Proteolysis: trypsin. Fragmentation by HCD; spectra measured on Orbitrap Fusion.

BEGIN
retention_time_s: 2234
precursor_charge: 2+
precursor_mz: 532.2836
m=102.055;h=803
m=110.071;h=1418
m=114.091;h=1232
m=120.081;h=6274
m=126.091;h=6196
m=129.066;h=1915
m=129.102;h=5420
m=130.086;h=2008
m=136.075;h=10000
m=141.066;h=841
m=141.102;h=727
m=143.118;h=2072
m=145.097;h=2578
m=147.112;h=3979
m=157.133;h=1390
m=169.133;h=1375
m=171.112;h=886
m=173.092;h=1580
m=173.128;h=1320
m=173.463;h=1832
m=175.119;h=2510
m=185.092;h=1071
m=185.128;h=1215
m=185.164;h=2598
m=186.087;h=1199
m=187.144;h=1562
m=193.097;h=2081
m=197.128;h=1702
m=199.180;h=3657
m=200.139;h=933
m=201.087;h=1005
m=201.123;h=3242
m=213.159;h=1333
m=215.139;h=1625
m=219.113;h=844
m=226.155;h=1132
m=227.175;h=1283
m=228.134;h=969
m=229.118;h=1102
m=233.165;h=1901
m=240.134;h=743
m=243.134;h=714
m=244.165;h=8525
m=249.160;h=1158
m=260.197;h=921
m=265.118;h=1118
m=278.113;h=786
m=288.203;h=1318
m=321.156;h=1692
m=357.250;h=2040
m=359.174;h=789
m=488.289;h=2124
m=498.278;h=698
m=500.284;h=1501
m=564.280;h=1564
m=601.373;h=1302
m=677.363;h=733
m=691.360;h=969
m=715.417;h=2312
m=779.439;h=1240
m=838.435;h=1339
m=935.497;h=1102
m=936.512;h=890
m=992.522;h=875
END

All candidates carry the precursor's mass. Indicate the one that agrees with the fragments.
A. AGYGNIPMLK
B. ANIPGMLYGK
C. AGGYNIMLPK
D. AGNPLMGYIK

AGGYNIMLPK, option C.

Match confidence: 99%
Identified fragments:
129.066,b2
129.102,y1-H2O
130.086,y1-NH3
136.075,imm. Y
147.112,y1
186.087,b3
226.155,y2-H2O
244.165,y2
278.113,GGY internal
357.250,y3
359.174,NIM internal
488.289,y4
601.373,y5
715.417,y6
935.497,y8
992.522,y9